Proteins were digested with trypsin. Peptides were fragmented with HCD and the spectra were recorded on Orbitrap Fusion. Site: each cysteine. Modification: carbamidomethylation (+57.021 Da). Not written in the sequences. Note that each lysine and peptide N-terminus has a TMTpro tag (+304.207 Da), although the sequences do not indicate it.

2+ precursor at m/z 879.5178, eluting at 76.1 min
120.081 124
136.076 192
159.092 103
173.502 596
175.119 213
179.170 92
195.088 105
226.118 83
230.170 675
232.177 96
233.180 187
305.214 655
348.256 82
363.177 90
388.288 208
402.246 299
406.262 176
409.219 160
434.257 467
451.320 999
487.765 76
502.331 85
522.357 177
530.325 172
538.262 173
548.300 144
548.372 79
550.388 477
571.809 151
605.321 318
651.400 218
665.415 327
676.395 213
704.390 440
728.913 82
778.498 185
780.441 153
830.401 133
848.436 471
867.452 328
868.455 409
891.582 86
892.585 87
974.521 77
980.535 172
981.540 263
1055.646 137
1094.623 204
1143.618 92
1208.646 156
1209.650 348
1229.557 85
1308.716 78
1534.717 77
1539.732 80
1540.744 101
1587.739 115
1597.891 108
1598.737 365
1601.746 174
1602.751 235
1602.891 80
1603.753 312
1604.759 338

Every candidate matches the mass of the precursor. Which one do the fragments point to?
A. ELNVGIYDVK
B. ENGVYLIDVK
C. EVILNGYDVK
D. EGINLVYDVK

B, which is ENGVYLIDVK. A count of matched b and y ions gives 5 for A, 12 for B, 5 for C and 5 for D.

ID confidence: 99%
Fragment assignments: imm. Y at 136.076 | whole tag at 305.214 | a1 at 406.262 | b1 at 434.257 | y1 at 451.320 | b2 at 548.300 | y2 at 550.388 | b3 at 605.321 | y3 at 665.415 | a4 at 676.395 | b4 at 704.390 | y4 at 778.498 | b5 at 867.452 | y5 at 891.582 | y5 isotope at 892.585 | b6 at 980.535 | b8 at 1208.646